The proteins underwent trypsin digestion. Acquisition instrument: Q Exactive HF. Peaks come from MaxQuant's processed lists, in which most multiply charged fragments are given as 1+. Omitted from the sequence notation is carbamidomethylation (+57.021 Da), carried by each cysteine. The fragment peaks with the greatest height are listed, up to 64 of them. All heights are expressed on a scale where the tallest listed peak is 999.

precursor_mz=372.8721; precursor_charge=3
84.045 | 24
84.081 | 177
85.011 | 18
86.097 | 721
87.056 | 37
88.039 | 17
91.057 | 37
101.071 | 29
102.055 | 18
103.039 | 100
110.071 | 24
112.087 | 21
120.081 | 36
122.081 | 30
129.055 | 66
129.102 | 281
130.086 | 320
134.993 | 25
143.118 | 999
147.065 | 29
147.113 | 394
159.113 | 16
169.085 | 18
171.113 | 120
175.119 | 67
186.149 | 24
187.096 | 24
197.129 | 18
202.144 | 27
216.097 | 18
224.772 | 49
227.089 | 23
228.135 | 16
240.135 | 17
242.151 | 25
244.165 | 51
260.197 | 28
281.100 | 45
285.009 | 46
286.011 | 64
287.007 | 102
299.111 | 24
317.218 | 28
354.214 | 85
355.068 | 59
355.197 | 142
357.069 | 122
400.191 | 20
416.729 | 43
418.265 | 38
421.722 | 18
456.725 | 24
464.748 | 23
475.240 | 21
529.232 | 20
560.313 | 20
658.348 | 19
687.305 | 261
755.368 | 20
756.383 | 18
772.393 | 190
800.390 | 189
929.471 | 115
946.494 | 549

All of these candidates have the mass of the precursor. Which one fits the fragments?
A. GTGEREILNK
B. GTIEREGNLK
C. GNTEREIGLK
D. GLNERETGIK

Answer: D
The b and y ions that match come to 3 for A, 3 for B, 6 for C and 9 for D.

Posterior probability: 99%
Peaks accounted for:
ion	m/z
imm(E-H2O)	84.05
imm(K-NH3)	84.08
imm(L/I)	86.10
imm(N)	87.06
imm(E)	102.06
imm(R-NH3)	112.09
y1-H2O	129.10
y1-NH3	130.09
a2	143.12
y1	147.11
y3(2+)	159.11
b2	171.11
int LN	228.14
y2	260.20
y3	317.22
int NER	400.19
y7(2+)	416.73
y4	418.27
y8-H2O(2+)	464.75
int NERE	529.23
a7	772.39
b7	800.39
y8-NH3	929.47
y8	946.49